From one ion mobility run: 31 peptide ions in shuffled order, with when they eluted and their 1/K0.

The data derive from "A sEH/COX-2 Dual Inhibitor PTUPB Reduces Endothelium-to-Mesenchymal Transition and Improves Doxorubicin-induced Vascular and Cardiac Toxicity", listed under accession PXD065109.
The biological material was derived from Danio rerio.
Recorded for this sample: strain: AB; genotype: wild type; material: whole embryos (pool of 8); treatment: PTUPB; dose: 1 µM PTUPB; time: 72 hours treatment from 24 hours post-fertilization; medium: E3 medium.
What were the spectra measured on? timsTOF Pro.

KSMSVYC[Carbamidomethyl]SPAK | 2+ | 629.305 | 22.2 min | 0.907
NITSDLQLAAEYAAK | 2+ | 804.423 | 66.5 min | 1.022
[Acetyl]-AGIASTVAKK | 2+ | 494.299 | 28.5 min | 0.821
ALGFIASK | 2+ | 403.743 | 33.4 min | 0.737
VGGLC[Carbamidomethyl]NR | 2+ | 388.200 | 18.8 min | 0.710
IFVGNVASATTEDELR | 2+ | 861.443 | 58.3 min | 1.062
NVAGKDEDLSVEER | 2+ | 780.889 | 24.2 min | 1.006
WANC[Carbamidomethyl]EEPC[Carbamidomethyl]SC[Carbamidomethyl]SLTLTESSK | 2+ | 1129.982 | 50.6 min | 1.169
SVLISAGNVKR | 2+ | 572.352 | 27.0 min | 0.884
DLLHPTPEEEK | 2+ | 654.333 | 28.8 min | 0.917
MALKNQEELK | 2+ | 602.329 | 23.5 min | 0.942
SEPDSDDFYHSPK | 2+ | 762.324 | 25.7 min | 1.016
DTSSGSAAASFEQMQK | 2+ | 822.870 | 41.2 min | 1.006
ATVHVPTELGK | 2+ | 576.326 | 29.4 min | 0.913
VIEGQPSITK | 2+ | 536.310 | 25.4 min | 0.832
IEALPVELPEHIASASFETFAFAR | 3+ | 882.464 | 68.4 min | 0.981
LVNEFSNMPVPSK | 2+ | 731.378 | 56.6 min | 0.962
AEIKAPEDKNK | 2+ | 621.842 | 17.6 min | 0.900
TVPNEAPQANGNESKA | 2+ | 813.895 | 21.2 min | 0.992
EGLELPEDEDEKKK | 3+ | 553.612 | 27.1 min | 0.770
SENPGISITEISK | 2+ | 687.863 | 54.4 min | 0.923
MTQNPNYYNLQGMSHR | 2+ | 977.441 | 60.2 min | 1.149
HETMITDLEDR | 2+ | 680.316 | 64.5 min | 0.939
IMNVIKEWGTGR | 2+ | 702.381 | 68.4 min | 0.964
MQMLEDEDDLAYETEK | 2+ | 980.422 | 55.0 min | 1.109
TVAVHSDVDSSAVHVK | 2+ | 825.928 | 25.0 min | 1.096
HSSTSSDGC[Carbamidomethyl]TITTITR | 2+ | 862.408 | 25.7 min | 1.024
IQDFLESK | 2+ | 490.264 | 33.0 min | 0.790
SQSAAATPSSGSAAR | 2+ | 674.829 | 17.5 min | 0.910
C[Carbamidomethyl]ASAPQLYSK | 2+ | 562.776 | 25.0 min | 0.845
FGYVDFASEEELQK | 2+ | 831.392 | 61.0 min | 1.047